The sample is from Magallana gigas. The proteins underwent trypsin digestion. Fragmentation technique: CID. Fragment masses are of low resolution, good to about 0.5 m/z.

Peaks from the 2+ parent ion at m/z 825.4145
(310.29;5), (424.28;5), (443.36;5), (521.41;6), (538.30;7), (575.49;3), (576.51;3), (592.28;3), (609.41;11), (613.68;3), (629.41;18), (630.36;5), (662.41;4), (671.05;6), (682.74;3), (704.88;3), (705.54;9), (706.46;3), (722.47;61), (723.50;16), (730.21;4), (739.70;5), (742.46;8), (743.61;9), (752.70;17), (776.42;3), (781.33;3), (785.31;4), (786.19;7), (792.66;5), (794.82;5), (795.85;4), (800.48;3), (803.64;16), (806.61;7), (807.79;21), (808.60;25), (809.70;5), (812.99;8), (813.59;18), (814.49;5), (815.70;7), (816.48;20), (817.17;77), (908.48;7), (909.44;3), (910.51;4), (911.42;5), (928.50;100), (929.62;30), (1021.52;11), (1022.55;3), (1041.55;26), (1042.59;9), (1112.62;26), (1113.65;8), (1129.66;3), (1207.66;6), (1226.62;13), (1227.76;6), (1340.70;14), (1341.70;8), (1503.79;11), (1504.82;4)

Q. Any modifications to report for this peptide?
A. The answer is no.

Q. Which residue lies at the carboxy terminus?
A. Residue: lysine (K).

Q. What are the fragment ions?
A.
310.29: y2+
424.28: y3+
443.36: b4+
538.30: y4+
592.28: y5-NH3+
609.41: y5+
629.41: b6+
630.36: b6+ iso1
722.47: y6+
723.50: y6+ iso1
742.46: b7+
743.61: b14-H2O++
752.70: b14++
813.59: b8+
814.49: b8+ iso1
816.48: precursor-H2O++
908.48: y8+
909.44: y8+ iso1
910.51: b9-H2O+
911.42: b9-NH3+
928.50: b9+
929.62: b9+ iso1
1021.52: y9+
1022.55: y9+ iso1
1041.55: b10+
1042.59: b10+ iso1
1112.62: b11+
1113.65: b11+ iso1
1207.66: y11+
1226.62: b12+
1227.76: b12+ iso1
1340.70: b13+
1341.70: b13+ iso1
1503.79: b14+
1504.82: b14+ iso1

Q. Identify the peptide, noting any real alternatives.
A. ATNRGELADLANNYK
Confidence in the match: 99%
Not ruled out: none in contention

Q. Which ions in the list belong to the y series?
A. y2, y3, y4, y5, y6, y8, y9 and y11.

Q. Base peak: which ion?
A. m/z 928.50 is assigned as b9+, that is, the first 9 residues (ATNRGELAD), charge 1+.

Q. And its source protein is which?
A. Aconitate hydratase, mitochondrial (CGI_10020381, K1QMY1), residues 310 to 324 (not unique: other genes encoding it, 2).